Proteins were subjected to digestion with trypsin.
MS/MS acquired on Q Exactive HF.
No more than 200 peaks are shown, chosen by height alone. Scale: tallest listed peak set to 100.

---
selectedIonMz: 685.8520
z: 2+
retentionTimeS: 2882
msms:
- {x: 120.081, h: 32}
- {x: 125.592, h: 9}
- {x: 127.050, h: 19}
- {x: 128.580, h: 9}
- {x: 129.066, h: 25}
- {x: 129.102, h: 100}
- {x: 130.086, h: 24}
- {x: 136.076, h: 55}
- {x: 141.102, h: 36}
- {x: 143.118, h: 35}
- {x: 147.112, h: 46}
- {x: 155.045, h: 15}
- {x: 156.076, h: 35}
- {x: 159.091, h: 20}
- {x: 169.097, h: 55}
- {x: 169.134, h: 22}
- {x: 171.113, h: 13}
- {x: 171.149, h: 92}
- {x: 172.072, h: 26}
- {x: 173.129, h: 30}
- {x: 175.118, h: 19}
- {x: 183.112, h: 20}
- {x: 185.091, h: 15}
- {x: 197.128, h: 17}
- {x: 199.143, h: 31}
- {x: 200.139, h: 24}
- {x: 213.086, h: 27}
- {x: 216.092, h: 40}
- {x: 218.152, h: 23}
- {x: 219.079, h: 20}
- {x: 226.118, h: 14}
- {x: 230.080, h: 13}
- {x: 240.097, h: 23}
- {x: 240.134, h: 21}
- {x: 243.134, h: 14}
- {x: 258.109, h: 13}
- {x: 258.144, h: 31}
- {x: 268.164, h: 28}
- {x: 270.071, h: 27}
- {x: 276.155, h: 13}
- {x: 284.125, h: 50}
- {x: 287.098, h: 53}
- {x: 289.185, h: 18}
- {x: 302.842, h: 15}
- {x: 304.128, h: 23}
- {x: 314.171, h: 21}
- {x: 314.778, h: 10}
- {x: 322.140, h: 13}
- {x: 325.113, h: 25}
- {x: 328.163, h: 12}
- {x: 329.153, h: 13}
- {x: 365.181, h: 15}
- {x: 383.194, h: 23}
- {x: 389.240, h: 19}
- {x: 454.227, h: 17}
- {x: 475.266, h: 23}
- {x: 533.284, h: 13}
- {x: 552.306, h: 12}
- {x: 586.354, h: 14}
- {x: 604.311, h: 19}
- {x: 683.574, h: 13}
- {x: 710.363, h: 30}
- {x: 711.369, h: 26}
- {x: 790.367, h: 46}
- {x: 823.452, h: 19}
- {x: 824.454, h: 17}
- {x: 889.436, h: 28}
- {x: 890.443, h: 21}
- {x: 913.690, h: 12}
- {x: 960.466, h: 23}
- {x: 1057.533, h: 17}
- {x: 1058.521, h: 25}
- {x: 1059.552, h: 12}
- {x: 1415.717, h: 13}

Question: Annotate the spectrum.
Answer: y1-18 at 129.102, a2 at 171.149, internal DPA at 284.125, y1 at 147.112, y7 at 790.367, b2 at 199.143, internal PAV at 268.164, y8 at 889.436, y2-18 at 200.139, y1-17 at 130.086, y2 at 218.152, y9 at 960.466, internal VDPA at 383.194, y4 at 475.266, b3 at 314.171, y8 13C at 890.443, imm. W at 159.091, y5 at 604.311, y3 at 289.185, y10 at 1057.533, internal PAVAD at 454.227

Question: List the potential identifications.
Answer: VVDPAVADEWAAK
Assignment confidence: 99%

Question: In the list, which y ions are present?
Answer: y1, y2, y3, y4, y5, y7, y8, y9 and y10.

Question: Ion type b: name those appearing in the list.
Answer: b2 and b3.